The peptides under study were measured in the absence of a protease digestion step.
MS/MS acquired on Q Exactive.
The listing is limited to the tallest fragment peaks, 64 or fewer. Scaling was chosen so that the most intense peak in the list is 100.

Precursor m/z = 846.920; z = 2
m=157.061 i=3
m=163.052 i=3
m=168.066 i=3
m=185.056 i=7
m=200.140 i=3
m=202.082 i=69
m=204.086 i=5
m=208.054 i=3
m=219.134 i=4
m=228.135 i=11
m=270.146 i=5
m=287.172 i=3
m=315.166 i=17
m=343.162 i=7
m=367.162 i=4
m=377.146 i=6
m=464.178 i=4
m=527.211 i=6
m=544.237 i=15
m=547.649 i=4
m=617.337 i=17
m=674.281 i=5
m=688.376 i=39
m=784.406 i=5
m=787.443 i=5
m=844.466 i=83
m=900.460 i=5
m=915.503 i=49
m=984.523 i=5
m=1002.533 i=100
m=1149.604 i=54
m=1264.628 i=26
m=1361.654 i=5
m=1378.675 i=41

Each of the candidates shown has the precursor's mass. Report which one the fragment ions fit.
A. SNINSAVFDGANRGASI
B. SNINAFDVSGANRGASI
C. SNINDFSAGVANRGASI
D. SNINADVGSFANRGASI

(C)

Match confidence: near certain, 99%
Peaks accounted for: 185.056 = b(2)-NH3, 200.140 = internal-NI-CO, 202.082 = b(2), 219.134 = y(2), 228.135 = internal-NI, 287.172 = a(3), 315.166 = b(3), 343.162 = internal-IND, 377.146 = internal-NDF, 464.178 = internal-NDFS, 527.211 = b(5)-NH3, 544.237 = b(5), 617.337 = y(6), 674.281 = b(6)-NH3, 688.376 = y(7), 787.443 = y(8), 844.466 = y(9), 915.503 = y(10), 984.523 = y(11)-H2O, 1002.533 = y(11), 1149.604 = y(12), 1264.628 = y(13), 1361.654 = y(14)-NH3, 1378.675 = y(14)